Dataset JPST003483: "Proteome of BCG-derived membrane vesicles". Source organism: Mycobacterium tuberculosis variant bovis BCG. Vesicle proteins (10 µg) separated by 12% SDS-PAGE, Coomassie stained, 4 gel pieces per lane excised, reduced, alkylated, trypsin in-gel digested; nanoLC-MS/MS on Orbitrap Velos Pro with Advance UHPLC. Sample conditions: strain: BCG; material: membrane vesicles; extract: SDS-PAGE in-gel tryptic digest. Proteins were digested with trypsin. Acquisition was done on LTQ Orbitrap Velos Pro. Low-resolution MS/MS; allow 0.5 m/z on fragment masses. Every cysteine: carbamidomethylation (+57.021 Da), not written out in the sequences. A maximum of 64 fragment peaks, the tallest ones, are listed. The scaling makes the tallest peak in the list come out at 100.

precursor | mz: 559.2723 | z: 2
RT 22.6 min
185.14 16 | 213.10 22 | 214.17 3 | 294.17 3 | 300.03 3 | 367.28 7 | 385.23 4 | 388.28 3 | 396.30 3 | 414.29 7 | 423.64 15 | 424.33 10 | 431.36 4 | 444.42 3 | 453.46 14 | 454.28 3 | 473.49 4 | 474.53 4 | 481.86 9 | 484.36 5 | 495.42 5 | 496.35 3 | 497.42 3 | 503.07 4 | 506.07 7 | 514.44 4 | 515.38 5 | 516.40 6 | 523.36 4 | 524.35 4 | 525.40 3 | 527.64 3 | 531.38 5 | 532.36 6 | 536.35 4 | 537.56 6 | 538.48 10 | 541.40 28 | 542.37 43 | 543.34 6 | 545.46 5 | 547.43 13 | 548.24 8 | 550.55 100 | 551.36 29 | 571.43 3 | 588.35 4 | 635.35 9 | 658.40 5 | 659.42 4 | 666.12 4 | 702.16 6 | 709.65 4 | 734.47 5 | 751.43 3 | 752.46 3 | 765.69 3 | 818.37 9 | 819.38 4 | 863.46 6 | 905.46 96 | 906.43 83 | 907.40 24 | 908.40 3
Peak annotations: {"y3": 367.28, "y4": 495.42, "y5": 658.40, "y6": 818.37, "y7": 905.46, "y7(2+)": 453.46, "b2": 213.10, "b6": 751.43, "a2": 185.14, "prec-H2O(2+)": 550.55, "y6 iso1": 819.38}
Match: IVSCYQYGK
Assignment confidence: 99%
Theoretical neutral mass: 1116.5274 Da | Error: +2.4 ppm | Intensity explained: 38% | Species: Mycobacterium tuberculosis | Order taken from the database: I1-V2, Y7-K9